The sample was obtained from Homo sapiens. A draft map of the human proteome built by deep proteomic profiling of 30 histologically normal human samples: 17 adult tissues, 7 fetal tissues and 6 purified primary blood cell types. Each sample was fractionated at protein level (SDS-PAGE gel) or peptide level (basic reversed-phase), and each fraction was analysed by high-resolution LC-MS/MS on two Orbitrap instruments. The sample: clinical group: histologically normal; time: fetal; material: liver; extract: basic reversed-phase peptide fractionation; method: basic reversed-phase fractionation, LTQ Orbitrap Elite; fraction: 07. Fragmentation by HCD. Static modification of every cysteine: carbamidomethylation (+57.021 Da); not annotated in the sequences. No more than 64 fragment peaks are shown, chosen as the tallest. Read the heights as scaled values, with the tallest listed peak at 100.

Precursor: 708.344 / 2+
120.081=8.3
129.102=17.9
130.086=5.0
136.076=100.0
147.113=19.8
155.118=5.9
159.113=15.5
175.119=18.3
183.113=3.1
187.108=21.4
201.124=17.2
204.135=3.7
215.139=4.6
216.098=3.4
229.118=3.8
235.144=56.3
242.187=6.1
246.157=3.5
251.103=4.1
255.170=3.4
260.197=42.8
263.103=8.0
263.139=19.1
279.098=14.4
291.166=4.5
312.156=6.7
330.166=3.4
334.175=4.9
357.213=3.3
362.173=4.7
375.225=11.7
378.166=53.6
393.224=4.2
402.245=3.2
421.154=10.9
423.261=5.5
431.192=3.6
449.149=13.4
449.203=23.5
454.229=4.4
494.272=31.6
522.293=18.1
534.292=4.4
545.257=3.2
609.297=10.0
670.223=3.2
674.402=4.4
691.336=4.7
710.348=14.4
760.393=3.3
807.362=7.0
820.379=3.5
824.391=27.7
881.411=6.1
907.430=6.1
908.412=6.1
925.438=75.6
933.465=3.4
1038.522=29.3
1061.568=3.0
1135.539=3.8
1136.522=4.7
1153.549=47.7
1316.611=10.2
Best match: VYDITNTDTFAR
Certainty: 0.99
Could also be: none found
Chemical formula: C62H94N16O22
Explained intensity: 66%
Bonds covered: 11 of 11
Species: Homo sapiens
Residues the ladder does not order: none
Peak assignments:
mz,ion
120.081,immonium F
136.076,immonium Y
175.119,y1
201.124,internal DI-CO
215.139,internal IT
216.098,internal TN
229.118,internal DI
235.144,a2
246.157,y2
251.103,internal YD-CO
263.139,b2
279.098,internal YD
312.156,internal DIT-H2O
330.166,internal DIT
378.166,b3
393.224,y3
494.272,y4
609.297,y5
710.348,y6
807.362,y7-NH3
824.391,y7
907.430,y8-H2O
908.412,y8-NH3
925.438,y8
1038.522,y9
1135.539,y10-H2O
1136.522,y10-NH3
1153.549,y10
1316.611,y11